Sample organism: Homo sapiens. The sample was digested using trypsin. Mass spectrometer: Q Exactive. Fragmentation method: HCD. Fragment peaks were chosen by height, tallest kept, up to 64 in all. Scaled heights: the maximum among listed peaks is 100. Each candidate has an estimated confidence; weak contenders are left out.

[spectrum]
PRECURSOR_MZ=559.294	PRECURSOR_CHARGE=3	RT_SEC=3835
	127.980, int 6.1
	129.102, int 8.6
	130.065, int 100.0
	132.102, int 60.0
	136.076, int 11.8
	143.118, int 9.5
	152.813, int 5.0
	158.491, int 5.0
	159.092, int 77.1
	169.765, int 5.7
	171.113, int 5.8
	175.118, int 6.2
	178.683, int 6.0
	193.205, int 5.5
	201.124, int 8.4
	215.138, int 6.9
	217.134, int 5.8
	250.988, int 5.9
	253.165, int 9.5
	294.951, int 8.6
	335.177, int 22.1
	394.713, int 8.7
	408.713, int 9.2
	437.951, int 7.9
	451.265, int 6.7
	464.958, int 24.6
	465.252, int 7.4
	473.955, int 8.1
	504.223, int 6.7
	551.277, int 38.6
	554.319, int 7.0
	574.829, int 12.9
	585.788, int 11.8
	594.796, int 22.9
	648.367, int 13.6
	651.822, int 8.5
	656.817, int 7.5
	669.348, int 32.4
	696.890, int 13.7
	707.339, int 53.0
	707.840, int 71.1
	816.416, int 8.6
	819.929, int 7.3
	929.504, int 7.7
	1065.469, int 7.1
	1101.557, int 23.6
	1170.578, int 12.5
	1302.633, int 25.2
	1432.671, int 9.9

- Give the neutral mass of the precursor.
  1674.860 Da, which is the difference m/z − 1.00728 multiplied by 3.

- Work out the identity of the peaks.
  132.102 y1+, 554.319 b4+, 669.348 b5+, 335.177 b5++, 816.416 b6+, 408.713 b6++, 929.504 b7+, 465.252 b7++, 1101.557 b9+, 551.277 b9++, 594.796 b10++, 253.165 b2-NH3+, 1170.578 b10-H2O+, 585.788 b10-H2O++, 707.339 b12-H2O++, 707.840 b12-NH3++, 143.118 internal LG-CO, 171.113 internal LG, 159.092 imm. W

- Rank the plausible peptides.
  IRFHDFLGDSWGIL
Confidence: 0.99

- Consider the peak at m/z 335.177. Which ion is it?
  What appears at m/z 335.177 is b5++, namely the first 5 residues (IRFHD), charge 2+.

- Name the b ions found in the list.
  b4, b5, b6, b7, b9 and b10.

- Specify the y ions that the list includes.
  y1.

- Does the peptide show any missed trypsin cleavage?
  Missed after R2; count 1.